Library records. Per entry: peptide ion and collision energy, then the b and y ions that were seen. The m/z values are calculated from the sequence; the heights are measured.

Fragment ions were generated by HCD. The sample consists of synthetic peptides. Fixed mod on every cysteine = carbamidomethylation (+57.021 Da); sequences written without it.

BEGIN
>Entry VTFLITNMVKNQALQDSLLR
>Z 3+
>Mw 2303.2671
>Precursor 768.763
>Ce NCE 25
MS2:
#1 175.119 8.5 [y1]
#2 201.123 20.1 [b2]
#3 288.203 5.5 [y2]
#4 348.192 16.2 [b3]
#5 366.206 3.6 [y6++]
#6 401.287 3.1 [y3]
#7 422.748 10.3 [y7++]
#8 458.267 2.2 [y8++]
#9 461.276 29.4 [b4]
#10 488.319 12.1 [y4]
#11 522.296 1.5 [y9++]
#12 574.360 15.2 [b5]
#13 579.317 3.0 [y10++]
#14 603.346 25.8 [y5]
#15 631.352 11.5 [b11++]
#16 643.365 18.3 [y11++]
#17 675.408 2.5 [b6]
#18 692.899 15.0 [y12++]
#19 695.382 23.6 [b12++]
#20 730.900 26.1 [b13++]
#21 731.405 66.2 [y6]
#22 758.419 14.2 [y13++]
#23 787.442 4.4 [b14++]
#24 789.451 2.8 [b7]
#25 815.441 28.3 [y14++]
#26 844.489 46.5 [y7]
#27 851.471 3.0 [b15++]
#28 865.965 100.0 [y15++]
#29 908.985 3.7 [b16++]
#30 915.526 21.3 [y8]
#31 920.491 5.1 [b8]
#32 922.507 70.7 [y16++]
#33 952.501 3.9 [b17++]
#34 979.049 34.9 [y17++]
#35 1019.559 7.5 [b9]
#36 1043.584 3.0 [y9]
#37 1052.583 42.0 [y18++]
#38 1103.107 9.3 [y19++]
#39 1147.654 2.7 [b10]
#40 1157.627 6.7 [y10]
#41 1261.697 1.9 [b11]
#42 1285.722 1.8 [y11]
#43 1389.756 1.8 [b12]
#44 1460.793 4.3 [b13]
END

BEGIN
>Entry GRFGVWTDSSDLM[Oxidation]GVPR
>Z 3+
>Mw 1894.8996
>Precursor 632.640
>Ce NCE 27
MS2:
#1 175.119 9.2 [y1]
#2 214.130 3.3 [b2]
#3 272.172 100.0 [y2]
#4 288.152 7.3 [y5++]
#5 344.694 14.1 [y6++]
#6 352.187 6.5 [b6++]
#7 361.198 1.5 [b3]
#8 371.240 6.2 [y3]
#9 402.208 2.2 [y7++]
#10 402.711 8.1 [b7++]
#11 418.220 2.0 [b4]
#12 428.262 63.8 [y4]
#13 445.724 4.1 [y8++]
#14 460.225 6.2 [b8++]
#15 489.240 2.3 [y9++]
#16 503.741 7.5 [b9++]
#17 517.288 39.8 [b5]
#18 546.753 1.1 [y10++]
#19 547.257 3.1 [b10++]
#20 575.297 54.5 [y5]
#21 604.770 10.0 [b11++]
#22 661.312 7.0 [b12++]
#23 688.381 23.2 [y6]
#24 690.317 2.7 [y12++]
#25 703.367 36.0 [b6]
#26 734.830 4.5 [b13++]
#27 763.341 6.5 [b14++]
#28 803.408 26.7 [y7]
#29 804.415 21.3 [b7]
#30 812.875 2.7 [b15++]
#31 890.440 24.5 [y8]
#32 919.442 22.1 [b8]
#33 977.472 18.8 [y9]
#34 1006.474 7.1 [b9]
#35 1092.499 16.0 [y10]
#36 1093.506 11.6 [b10]
#37 1193.547 6.6 [y11]
#38 1208.533 24.5 [b11]
#39 1321.617 6.0 [b12]
#40 1525.674 1.6 [b14]
END

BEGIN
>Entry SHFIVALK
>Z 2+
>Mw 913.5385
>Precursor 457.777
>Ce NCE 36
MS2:
#1 147.113 42.1 [y1]
#2 225.098 100.0 [b2]
#3 260.197 20.3 [y2]
#4 331.234 20.9 [y3]
#5 372.167 70.1 [b3]
#6 414.261 6.6 [y7++]
#7 430.302 12.0 [y4]
#8 485.251 26.2 [b4]
#9 543.386 7.0 [y5]
#10 584.319 14.5 [b5]
#11 655.356 7.8 [b6]
#12 690.455 13.4 [y6]
#13 768.440 0.3 [b7]
#14 827.514 0.3 [y7]
END

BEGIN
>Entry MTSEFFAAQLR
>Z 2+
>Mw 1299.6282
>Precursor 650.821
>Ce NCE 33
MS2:
#1 175.119 73.2 [y1]
#2 233.095 29.5 [b2]
#3 288.203 14.6 [y2]
#4 320.127 10.2 [b3]
#5 416.262 9.9 [y3]
#6 487.299 38.2 [y4]
#7 558.336 72.3 [y5]
#8 705.404 100.0 [y6]
#9 852.473 73.2 [y7]
#10 981.515 32.1 [y8]
#11 1068.547 68.0 [y9]
#12 1169.595 23.4 [y10]
END

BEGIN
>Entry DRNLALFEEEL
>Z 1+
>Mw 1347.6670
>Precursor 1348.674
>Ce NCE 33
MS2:
#1 132.102 1.7 [y1]
#2 272.135 13.4 [b2]
#3 386.178 18.5 [b3]
#4 499.262 6.9 [b4]
#5 519.230 5.9 [y4]
#6 570.299 10.6 [b5]
#7 683.383 10.9 [b6]
#8 779.382 3.1 [y6]
#9 830.452 8.9 [b7]
#10 959.495 29.7 [b8]
#11 1088.537 24.8 [b9]
#12 1217.580 20.0 [b10]
#13 1233.647 100.0 [y10]
END